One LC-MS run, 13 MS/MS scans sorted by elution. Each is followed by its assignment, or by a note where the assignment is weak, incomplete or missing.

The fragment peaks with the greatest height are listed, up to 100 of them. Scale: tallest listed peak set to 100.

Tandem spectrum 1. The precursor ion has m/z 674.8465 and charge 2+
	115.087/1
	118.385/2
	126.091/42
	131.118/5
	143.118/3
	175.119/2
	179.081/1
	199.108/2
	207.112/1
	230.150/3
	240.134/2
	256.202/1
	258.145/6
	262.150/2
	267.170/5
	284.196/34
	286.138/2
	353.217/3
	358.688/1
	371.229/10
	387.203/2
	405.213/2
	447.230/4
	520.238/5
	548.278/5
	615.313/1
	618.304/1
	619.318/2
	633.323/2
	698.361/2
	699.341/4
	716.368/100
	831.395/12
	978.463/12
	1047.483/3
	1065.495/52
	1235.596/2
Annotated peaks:
- 175.12: y1 +R
- 262.15: y2 +S
- 447.23: y4 +GQ
- 548.28: y5 +T
- 619.32: y6 +A
- 716.37: y7 +P
- 358.69: y7^2+
- 831.40: y8 +D
- 978.46: y9 +F
- 1065.50: y10 +S
- 1235.60: y11 +K(ac)
- 618.30: y11^2+
- 284.20: b2 +IK(ac)
- 371.23: b3 +S
- 633.32: b5 +FD
- 698.36: y7-18
- 699.34: y7-17
- 1047.48: y10-18
- 267.17: b2-17
- 353.22: b3-18
- 615.31: b5-18
- 256.20: a2
- 230.15: internal K(ac)S-28
- 240.13: internal K(ac)S-18
- 258.15: internal K(ac)S
- 387.20: internal K(ac)SF-18
- 405.21: internal K(ac)SF
- 520.24: internal K(ac)SFD
- 126.09: imm(K(ac)-17)
- 143.12: imm(K(ac))
ID: IK(ac)SFDPATGQSR, 99%

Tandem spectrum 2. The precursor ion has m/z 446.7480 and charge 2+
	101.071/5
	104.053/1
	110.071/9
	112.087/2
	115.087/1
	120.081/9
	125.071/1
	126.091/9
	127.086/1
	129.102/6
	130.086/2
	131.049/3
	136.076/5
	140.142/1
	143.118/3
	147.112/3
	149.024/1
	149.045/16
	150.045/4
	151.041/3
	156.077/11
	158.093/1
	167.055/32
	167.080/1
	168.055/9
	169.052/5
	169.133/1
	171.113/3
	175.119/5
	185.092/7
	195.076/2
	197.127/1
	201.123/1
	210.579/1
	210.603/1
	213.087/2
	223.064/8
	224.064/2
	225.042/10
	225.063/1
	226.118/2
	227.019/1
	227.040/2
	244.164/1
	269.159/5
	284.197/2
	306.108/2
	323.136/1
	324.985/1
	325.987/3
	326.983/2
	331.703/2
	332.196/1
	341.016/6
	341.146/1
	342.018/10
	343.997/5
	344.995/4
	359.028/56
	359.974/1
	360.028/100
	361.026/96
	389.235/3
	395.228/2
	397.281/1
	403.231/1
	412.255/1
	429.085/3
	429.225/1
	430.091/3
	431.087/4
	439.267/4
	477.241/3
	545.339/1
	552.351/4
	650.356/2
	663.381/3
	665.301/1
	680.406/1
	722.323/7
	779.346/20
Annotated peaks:
- 156.08: y1 +H
- 269.16: y2 +I
- 439.27: y3 +K(ac)
- 552.35: y4 +L
- 680.41: y5 +Q
- 389.24: y6^2+ +P
- 213.09: b2 +DP
- 341.15: b3 +Q
- 663.38: y5-17
- 332.20: y5-17^2+
- 195.08: b2-18
- 323.14: b3-18
- 185.09: a2
- 101.07: imm(Q)
- 110.07: imm(H)
- 126.09: imm(K(ac)-17)
- 143.12: imm(K(ac))
ID: DPQLK(ac)IH, 90%

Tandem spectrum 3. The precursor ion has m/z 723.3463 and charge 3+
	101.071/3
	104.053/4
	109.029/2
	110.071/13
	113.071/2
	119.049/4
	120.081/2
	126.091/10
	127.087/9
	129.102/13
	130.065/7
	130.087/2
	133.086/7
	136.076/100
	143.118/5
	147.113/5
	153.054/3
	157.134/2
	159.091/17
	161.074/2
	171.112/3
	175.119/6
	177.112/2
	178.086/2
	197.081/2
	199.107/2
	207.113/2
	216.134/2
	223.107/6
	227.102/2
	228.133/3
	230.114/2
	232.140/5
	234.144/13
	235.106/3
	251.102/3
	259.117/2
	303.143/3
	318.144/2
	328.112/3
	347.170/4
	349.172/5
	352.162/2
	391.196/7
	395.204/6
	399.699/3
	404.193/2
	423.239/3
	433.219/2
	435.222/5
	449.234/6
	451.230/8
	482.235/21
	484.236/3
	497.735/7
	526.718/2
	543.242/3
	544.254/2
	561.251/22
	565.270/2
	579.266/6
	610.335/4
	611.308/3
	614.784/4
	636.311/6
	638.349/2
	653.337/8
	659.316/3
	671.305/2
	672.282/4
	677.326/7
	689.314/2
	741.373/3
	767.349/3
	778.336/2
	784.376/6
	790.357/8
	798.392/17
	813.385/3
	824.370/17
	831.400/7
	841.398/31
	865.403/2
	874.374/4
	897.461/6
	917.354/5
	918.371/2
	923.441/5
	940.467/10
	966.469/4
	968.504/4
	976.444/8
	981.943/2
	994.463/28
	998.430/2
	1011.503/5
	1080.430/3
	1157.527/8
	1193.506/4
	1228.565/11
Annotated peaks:
- 175.12: y1 +R
- 232.14: y2 +G
- 395.20: y3 +Y
- 482.24: y4 +S
- 653.34: y5 +K(carb)
- 784.38: y6 +M
- 841.40: y7 +G
- 940.47: y8 +V
- 1011.50: y9 +A
- 451.23: b4
- 677.33: b6 +PE
- 831.40: b8 +PG
- 994.46: b9 +Y
- 497.74: b9^2+
- 1157.53: b10 +Y
- 579.27: b10^2+
- 1228.57: b11 +A
- 614.78: b11^2+
- 636.31: y5-17
- 767.35: y6-17
- 824.37: y7-17
- 923.44: y8-17
- 689.31: y12-17^2+
- 433.22: b4-18
- 659.32: b6-18
- 813.39: b8-18
- 976.44: b9-18
- 966.47: a9
- 143.12: internal AV-28
- 171.11: internal AV
- 199.11: internal PE-28
- 207.11: internal YA-28
- 223.11: internal SY-28
- 227.10: internal PE
- 228.13: internal AVG
- 235.11: internal YA
- 251.10: internal SY
- 318.14: internal PGY
- 391.20: internal YAVG
- 104.05: imm(M)
- 110.07: imm(H)
- 136.08: imm(Y)
ID: ELAHPEPGYYAVGMK(carb)SYGR, 90%

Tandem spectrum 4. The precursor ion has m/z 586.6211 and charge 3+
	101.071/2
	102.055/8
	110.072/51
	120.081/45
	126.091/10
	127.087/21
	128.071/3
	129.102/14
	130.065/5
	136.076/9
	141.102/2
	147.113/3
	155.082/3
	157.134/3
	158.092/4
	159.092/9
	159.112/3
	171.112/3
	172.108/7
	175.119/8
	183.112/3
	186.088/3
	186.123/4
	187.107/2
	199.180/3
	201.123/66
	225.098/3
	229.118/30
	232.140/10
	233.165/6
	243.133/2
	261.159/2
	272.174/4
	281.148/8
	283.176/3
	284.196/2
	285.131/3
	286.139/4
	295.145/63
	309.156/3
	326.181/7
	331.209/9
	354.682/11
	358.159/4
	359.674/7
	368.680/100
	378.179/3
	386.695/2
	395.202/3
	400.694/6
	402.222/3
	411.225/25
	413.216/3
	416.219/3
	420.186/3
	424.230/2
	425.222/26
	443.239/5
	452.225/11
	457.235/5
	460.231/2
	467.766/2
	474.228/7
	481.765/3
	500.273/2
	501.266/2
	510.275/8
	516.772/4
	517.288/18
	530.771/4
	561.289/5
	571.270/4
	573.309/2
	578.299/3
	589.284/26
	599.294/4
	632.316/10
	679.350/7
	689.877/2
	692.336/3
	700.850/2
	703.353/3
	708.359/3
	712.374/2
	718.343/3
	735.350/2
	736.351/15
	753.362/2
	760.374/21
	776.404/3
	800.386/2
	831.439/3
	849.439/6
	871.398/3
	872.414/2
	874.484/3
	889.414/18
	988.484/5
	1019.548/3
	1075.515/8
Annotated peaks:
- 175.12: y1 +R
- 232.14: y2 +G
- 331.21: y3 +V
- 517.29: y4 +W
- 632.32: y5 +D
- 703.35: y6 +A
- 760.37: y7 +G
- 889.41: y8 +E
- 988.48: y9 +V
- 1075.52: y10 +S
- 229.12: b2 +DL
- 358.16: b3 +E
- 158.09: y1-17
- 871.40: y8-18
- 201.12: a2
- 286.14: internal VEG
- 102.06: imm(E)
- 126.09: imm(K(ac)-17)
- 159.09: imm(W)
ID: DLEPGK(ac)SVEGADWVGR as its M+1 isotope, 99%

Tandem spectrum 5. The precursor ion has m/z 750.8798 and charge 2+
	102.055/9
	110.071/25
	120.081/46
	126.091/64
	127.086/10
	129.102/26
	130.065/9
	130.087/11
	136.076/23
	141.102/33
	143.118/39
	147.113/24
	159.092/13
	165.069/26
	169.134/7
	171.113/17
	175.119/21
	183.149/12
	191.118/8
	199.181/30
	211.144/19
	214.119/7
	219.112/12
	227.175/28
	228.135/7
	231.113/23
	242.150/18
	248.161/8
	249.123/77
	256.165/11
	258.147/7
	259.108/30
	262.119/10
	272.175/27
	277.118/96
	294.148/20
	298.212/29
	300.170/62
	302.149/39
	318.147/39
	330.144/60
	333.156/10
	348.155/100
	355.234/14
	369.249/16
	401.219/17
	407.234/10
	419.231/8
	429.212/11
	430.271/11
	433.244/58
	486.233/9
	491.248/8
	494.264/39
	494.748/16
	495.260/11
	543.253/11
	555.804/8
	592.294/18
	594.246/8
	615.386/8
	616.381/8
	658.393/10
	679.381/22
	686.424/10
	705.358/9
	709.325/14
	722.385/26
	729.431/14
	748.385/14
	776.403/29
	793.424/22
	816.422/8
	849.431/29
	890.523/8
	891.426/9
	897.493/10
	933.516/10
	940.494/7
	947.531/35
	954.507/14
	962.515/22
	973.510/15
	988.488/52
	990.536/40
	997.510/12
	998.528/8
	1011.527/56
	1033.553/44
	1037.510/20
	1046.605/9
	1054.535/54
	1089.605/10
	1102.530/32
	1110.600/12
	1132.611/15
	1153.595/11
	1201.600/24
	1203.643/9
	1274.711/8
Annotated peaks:
- 147.11: y1 +K
- 294.15: y2 +M(ox)
- 407.23: y3 +L
- 494.26: y4 +S
- 722.39: y6 +GK(carb)
- 793.42: y7 +A
- 940.49: y8 +F
- 997.51: y9 +G
- 1054.54: y10 +G
- 1153.60: y11 +V
- 277.12: b2 +EF
- 348.16: b3 +A
- 129.10: y1-18
- 130.09: y1-17
- 705.36: y6-17
- 776.40: y7-17
- 933.52: y9-64
- 990.54: y10-64
- 1037.51: y10-17
- 1089.61: y11-64
- 259.11: b2-18
- 330.14: b3-18
- 429.21: b4-18
- 486.23: b5-18
- 543.25: b6-18
- 102.06: a1
- 249.12: a2
- 214.12: internal VGG
- 228.14: internal AVG
- 262.12: internal GGF
- 333.16: internal GGFA
- 120.08: imm(F)
ID: EFAVGGFAGK(carb)SLM(ox)K, 90%

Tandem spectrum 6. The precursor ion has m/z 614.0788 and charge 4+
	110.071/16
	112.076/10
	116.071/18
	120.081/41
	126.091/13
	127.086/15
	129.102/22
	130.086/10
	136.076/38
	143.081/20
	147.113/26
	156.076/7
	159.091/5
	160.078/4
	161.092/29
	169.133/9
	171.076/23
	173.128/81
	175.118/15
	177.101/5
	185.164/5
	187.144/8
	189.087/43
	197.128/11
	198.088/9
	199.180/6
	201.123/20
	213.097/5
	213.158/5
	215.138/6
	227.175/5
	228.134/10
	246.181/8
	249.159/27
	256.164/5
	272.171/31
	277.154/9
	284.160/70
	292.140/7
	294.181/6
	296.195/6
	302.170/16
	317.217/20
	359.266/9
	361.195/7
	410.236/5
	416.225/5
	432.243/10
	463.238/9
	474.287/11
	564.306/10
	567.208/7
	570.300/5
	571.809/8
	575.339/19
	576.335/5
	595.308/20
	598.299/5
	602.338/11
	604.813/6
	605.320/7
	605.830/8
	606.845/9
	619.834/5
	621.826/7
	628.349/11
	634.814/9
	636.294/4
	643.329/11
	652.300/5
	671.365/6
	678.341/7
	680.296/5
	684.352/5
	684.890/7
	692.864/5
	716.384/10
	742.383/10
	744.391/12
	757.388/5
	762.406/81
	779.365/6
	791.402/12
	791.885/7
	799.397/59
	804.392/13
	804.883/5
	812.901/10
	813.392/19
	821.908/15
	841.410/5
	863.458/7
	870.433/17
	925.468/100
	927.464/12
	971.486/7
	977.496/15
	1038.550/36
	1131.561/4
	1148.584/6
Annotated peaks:
- 147.11: y1 +K
- 317.22: y3 +GL
- 432.24: y4 +D
- 595.31: y5 +Y
- 742.38: y6 +F
- 799.40: y7 +G
- 870.43: y8 +A
- 971.49: y9 +T
- 571.81: b10^2+
- 628.35: b11^2+ +L
- 684.89: b12^2+ +L
- 129.10: y1-18
- 130.09: y1-17
- 292.14: b2-17
- 619.83: b11-17^2+
- 296.20: internal PVV
- 110.07: imm(H)
- 120.08: imm(F)
- 136.08: imm(Y)
ID: K(carb)HGHTDKPVVLLNTAGFYDGLK, 70%; alternatively KHGHTDK(carb)PVVLLNTAGFYDGLK, 15%; alternatively something unlisted, 15%

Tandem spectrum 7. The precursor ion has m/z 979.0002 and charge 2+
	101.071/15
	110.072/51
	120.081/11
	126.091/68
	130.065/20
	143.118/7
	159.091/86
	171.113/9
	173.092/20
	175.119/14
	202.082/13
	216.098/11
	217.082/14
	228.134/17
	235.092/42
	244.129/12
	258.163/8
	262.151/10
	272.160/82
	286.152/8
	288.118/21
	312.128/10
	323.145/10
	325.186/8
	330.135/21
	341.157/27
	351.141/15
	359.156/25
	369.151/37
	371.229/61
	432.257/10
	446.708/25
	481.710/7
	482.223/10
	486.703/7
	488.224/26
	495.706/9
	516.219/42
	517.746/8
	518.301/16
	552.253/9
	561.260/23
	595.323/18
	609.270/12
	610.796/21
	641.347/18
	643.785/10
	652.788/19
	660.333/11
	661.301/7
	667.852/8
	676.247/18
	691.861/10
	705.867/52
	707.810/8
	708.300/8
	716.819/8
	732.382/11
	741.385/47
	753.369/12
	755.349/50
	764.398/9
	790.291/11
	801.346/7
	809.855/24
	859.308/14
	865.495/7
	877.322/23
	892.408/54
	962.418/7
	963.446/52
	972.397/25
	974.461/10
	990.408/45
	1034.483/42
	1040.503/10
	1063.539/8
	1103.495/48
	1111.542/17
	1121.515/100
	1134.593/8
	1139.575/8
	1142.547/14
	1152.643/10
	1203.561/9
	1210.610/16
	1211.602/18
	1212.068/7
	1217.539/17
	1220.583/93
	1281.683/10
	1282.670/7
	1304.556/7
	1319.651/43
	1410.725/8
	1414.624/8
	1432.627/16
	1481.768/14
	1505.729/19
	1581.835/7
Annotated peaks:
- 235.09: y2 +TD
- 272.16: b2 +TK(ac)
- 371.23: b3 +V
- 518.30: b4 +F
- 865.50: b7 +PIH
- 1152.64: b10 +TSV
- 1281.68: b11 +E
- 641.35: b11^2+
- 1410.73: b12 +E
- 705.87: b12^2+
- 1481.77: b13 +A
- 741.39: b13^2+
- 217.08: y2-18
- 288.12: y3-18
- 359.16: y4-18
- 732.38: b13-18^2+
- 244.13: internal AAT
- 110.07: imm(H)
- 120.08: imm(F)
- 126.09: imm(K(ac)-17)
- 143.12: imm(K(ac))
ID: TK(ac)VFPIHTSVEEAVAATD, 99%

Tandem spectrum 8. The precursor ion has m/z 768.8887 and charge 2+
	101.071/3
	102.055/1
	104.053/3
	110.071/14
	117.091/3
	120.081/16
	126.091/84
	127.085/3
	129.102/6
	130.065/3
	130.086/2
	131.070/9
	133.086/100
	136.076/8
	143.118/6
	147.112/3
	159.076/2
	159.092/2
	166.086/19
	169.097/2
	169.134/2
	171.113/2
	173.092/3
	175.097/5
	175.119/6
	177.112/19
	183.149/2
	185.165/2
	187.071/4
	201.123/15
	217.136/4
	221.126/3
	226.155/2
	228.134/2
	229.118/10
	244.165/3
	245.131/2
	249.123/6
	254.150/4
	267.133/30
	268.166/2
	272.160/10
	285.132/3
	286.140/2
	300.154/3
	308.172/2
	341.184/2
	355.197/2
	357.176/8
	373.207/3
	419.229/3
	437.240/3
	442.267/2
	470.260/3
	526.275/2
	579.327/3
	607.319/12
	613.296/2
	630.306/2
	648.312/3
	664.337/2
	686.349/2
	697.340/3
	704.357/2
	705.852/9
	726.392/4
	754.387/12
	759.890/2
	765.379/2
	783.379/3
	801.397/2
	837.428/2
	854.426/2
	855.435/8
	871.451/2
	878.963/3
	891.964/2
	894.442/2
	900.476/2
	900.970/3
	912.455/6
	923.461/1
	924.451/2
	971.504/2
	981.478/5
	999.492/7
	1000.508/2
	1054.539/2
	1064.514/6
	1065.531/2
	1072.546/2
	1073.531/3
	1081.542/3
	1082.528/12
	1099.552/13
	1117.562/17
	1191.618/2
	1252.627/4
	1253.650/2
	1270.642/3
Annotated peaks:
- 166.09: y1 +F
- 267.13: y2 +T
- 437.24: y3 +K(ac)
- 229.12: b2 +DL
- 300.15: b3 +A
- 357.18: b4 +G
- 470.26: b5 +I
- 607.32: b6 +H
- 754.39: b7 +F
- 855.44: b8 +T
- 912.46: b9 +G
- 999.49: b10 +S
- 1270.64: b12 +TK(ac)
- 686.35: b13^2+ +T
- 249.12: y2-18
- 419.23: y3-18
- 765.38: y7-18
- 837.43: b8-18
- 894.44: b9-18
- 981.48: b10-18
- 1082.53: b11-18
- 1252.63: b12-18
- 201.12: a2
- 272.16: a3
- 442.27: a5
- 579.33: a6
- 726.39: a7
- 308.17: internal GIH
- 355.20: internal TK(ac)T-18
- 373.21: internal TK(ac)T
- 110.07: imm(H)
- 120.08: imm(F)
- 126.09: imm(K(ac)-17)
- 143.12: imm(K(ac))
ID: DLAGIHFTGSTK(ac)TF, 99%

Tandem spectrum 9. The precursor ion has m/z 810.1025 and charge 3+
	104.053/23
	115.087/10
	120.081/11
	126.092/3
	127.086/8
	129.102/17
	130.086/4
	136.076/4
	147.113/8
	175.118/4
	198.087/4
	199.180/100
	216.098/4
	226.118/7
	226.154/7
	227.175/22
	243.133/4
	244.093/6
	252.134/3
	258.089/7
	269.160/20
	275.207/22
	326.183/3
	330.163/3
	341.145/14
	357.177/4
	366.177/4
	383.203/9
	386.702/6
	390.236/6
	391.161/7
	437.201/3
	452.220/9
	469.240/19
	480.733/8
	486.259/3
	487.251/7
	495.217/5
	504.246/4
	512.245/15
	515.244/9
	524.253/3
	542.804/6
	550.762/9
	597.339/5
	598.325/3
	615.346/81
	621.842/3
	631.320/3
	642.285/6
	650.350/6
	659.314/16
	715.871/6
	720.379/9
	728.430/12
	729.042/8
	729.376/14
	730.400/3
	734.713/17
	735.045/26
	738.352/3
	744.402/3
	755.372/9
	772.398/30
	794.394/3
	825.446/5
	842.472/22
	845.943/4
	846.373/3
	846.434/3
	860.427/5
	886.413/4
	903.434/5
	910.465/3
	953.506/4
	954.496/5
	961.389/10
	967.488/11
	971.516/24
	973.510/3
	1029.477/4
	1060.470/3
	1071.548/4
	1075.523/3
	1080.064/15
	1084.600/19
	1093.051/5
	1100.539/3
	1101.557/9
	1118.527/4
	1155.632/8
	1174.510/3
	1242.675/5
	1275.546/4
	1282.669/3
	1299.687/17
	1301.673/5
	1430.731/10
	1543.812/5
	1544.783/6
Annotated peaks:
- 147.11: y1 +K
- 275.21: y2 +K
- 390.24: y3 +D
- 615.35: y5 +PQ
- 728.43: y6 +L
- 842.47: y7 +N
- 971.52: y8 +E
- 486.26: y8^2+
- 1084.60: y9 +L
- 542.80: y9^2+
- 1155.63: y10 +A
- 1242.68: y11 +S
- 621.84: y11^2+
- 1299.69: y12 +G
- 650.35: y12^2+
- 1430.73: y13 +M
- 715.87: y13^2+
- 1543.81: y14 +L
- 845.94: y15^2+ +F
- 910.47: y16^2+ +E
- 967.49: y17^2+ +N
- 227.18: b2 +LI
- 129.10: y1-18
- 130.09: y1-17
- 597.34: y5-18
- 598.33: y5-17
- 825.45: y7-17
- 953.51: y8-18
- 954.50: y8-17
- 1282.67: y12-17
- 199.18: a2
- 198.09: internal GSA-18
- 216.10: internal GSA
- 226.12: internal PQ
- 243.13: internal LE
- 244.09: internal NE
- 341.15: internal PQD
- 357.18: internal LEN
- 391.16: internal NEF
- 469.24: internal PQDK
- 504.25: internal NEFL
- 104.05: imm(M)
- 120.08: imm(F)
- 126.09: imm(K(ac)-17)
ID: LIPK(ac)NEFLMGSALENLPQDKK as its M+1 isotope, 95%

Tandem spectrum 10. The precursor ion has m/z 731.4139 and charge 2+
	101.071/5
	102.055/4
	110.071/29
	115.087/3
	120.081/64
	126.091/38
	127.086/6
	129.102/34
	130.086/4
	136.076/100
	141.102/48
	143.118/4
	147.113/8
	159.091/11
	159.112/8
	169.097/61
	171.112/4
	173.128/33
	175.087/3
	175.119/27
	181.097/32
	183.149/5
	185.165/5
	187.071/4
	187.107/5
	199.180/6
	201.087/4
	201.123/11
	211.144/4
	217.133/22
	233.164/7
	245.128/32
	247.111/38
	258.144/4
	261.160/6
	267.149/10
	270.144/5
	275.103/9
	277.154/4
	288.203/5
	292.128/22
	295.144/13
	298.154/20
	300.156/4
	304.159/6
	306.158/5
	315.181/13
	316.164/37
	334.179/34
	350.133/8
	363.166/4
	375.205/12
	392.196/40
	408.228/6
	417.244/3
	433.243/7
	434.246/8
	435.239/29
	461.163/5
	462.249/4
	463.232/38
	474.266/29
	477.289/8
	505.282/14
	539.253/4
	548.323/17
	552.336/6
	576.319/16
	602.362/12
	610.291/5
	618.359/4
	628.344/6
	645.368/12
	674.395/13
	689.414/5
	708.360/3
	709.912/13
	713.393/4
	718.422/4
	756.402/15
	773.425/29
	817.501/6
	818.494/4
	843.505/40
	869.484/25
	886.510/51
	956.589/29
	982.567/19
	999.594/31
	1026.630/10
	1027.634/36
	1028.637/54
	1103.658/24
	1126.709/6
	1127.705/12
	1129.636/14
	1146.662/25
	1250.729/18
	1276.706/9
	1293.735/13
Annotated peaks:
- 175.12: y1 +R
- 304.16: y2 +E
- 417.24: y3 +L
- 474.27: y4 +G
- 645.37: y5 +K(carb)
- 773.43: y6 +Q
- 886.51: y7 +I
- 999.59: y8 +I
- 1146.66: y9 +F
- 1293.74: y10 +F
- 169.10: b2 +AP
- 316.16: b3 +F
- 463.23: b4 +F
- 576.32: b5 +I
- 628.34: y5-17
- 756.40: y6-17
- 869.48: y7-17
- 982.57: y8-17
- 1129.64: y9-17
- 1276.71: y10-17
- 298.15: b3-18
- 141.10: a2
- 435.24: a4
- 548.32: a5
- 300.16: internal GLE
- 392.20: internal PFF
- 408.23: internal FFI
- 505.28: internal PFFI
- 101.07: imm(Q)
- 102.06: imm(E)
- 120.08: imm(F)
ID: APFFIIQK(carb)GLER, 90%

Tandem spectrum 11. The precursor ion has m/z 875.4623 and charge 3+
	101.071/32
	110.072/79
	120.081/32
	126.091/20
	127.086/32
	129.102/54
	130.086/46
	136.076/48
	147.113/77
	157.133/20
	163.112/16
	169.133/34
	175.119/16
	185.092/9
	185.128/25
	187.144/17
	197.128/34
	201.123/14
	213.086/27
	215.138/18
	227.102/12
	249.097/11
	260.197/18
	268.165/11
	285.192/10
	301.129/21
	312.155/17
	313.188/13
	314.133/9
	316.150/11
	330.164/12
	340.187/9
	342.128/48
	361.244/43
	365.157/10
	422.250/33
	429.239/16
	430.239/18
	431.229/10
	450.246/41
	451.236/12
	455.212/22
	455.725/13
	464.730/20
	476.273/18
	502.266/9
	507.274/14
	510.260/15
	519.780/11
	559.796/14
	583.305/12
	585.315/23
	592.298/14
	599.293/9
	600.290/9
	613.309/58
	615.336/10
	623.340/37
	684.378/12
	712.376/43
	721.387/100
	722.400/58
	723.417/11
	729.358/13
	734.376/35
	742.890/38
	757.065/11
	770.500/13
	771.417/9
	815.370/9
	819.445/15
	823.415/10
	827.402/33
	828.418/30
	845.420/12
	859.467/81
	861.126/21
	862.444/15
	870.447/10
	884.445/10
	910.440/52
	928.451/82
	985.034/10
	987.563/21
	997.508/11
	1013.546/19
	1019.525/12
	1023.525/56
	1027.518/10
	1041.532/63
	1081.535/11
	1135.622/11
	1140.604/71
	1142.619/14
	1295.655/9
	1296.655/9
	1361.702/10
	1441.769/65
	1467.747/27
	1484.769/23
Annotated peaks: -
ID: none found

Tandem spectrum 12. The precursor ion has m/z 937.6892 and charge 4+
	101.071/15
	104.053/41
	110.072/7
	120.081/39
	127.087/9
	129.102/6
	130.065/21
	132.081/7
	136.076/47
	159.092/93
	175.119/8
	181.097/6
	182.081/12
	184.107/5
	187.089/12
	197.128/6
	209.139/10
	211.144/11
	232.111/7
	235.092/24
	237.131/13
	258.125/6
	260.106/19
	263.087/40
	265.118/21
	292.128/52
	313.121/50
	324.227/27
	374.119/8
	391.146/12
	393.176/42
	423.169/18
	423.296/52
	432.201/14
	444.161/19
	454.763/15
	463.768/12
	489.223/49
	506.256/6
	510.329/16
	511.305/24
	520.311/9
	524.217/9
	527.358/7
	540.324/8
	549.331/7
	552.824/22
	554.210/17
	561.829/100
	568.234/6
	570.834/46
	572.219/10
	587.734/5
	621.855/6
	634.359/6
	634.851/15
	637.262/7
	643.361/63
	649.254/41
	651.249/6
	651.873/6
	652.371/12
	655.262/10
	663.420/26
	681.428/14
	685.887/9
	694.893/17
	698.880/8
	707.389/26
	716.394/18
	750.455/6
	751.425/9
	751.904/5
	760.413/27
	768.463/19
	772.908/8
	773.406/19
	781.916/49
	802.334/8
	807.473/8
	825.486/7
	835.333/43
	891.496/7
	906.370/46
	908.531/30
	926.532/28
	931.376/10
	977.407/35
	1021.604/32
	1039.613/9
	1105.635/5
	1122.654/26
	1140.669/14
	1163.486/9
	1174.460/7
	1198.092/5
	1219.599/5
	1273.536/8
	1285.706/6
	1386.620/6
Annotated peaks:
- 175.12: y1 +R
- 432.20: y3 +PC(cam)
- 489.22: y4 +G
- 649.25: y5 +C(cam)
- 835.33: y6 +W
- 906.37: y7 +A
- 977.41: y8 +A
- 1163.49: y9 +W
- 237.13: b2 +HV
- 568.23: b5 +TDD
- 655.26: b6 +S
- 802.33: b7 +F
- 931.38: b8 +E
- 1174.46: b10 +QD
- 587.73: b10^2+
- 1273.54: b11 +V
- 637.26: b11^2+
- 1386.62: b12 +L
- 209.14: a2
- 101.07: imm(Q)
- 110.07: imm(H)
- 120.08: imm(F)
- 159.09: imm(W)
ID: HVTDDSFEQDVLK(ac)NDKPVLVDFWAAWC(cam)GPC(cam)R as its M+1 isotope, 55%; alternatively HVTDDSFEQDVLKNDK(ac)PVLVDFWAAWC(cam)GPC(cam)R as its M+1 isotope, 35%; alternatively HVTDDSFEQDVLK(ac)N(deam)DKPVLVDFWAAWC(cam)GPC(cam)R, 5%

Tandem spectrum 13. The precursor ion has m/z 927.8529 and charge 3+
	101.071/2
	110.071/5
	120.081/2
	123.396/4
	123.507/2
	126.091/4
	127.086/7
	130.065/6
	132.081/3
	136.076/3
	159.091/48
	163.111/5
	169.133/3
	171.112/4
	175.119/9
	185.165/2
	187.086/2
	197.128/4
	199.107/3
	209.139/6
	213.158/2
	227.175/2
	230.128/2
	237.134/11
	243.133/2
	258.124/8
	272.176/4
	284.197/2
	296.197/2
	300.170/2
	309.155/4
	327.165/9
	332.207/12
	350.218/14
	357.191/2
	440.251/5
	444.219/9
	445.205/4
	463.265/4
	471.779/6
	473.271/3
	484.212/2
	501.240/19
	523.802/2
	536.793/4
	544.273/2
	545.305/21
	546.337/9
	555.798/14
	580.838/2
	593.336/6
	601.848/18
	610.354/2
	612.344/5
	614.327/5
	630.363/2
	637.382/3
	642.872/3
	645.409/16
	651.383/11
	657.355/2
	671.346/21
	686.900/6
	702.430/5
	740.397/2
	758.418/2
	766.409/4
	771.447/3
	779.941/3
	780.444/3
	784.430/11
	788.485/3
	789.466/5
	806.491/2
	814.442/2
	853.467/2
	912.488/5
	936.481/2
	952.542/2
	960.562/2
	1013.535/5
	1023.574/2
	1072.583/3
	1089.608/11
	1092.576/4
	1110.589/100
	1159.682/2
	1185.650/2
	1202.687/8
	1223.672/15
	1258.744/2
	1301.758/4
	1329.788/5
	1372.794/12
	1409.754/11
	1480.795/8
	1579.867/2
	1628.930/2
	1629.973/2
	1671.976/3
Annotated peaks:
- 175.12: y1 +R
- 444.22: y4 +PGD
- 501.24: y5 +G
- 614.33: y6 +L
- 671.35: y7 +G
- 784.43: y8 +L
- 912.49: y9 +Q
- 1013.54: y10 +T
- 1110.59: y11 +P
- 555.80: y11^2+
- 1223.67: y12 +L
- 612.34: y12^2+
- 1409.75: y13 +W
- 1480.80: y14 +A
- 1579.87: y15 +V
- 237.13: b2 +HV
- 350.22: b3 +L
- 546.34: b5 +PV
- 645.41: b6 +V
- 702.43: b7 +G
- 789.47: b8 +S
- 960.56: b9 +K(carb)
- 1089.61: b10 +E
- 545.31: b10^2+
- 1202.69: b11 +L
- 601.85: b11^2+
- 1301.76: b12 +V
- 651.38: b12^2+
- 1372.79: b13 +A
- 686.90: b13^2+
- 779.94: b14^2+ +W
- 484.21: y5-17
- 1092.58: y11-18
- 332.21: b3-18
- 771.45: b8-18
- 471.78: b9-18^2+
- 1072.58: b10-17
- 536.79: b10-17^2+
- 593.34: b11-17^2+
- 642.87: b12-17^2+
- 209.14: a2
- 169.13: internal PV-28
- 171.11: internal VA
- 185.17: internal VL-28
- 197.13: internal PV
- 199.11: internal PT
- 213.16: internal VL
- 230.13: internal AW-28
- 243.13: internal EL
- 258.12: internal AW
- 272.18: internal WL-28
- 284.20: internal LVA
- 296.20: internal PVV
- 300.17: internal WL
- 309.16: internal PTQ-18
- 327.17: internal PTQ
- 357.19: internal VAW
- 440.25: internal LPTQ
- 445.21: internal GSK(carb)E
- 610.35: internal PTQLGL
- 101.07: imm(Q)
- 110.07: imm(H)
- 159.09: imm(W)
- 780.44: b14^2+ isotope
ID: HVLPVVGSK(carb)ELVAWLPTQLGLGPGDR, 90%

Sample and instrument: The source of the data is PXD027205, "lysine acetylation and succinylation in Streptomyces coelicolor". Sample origin: Streptomyces coelicolor. The digesting enzyme was trypsin. MS2 spectra: HCD, acquired on Q Exactive HF-X.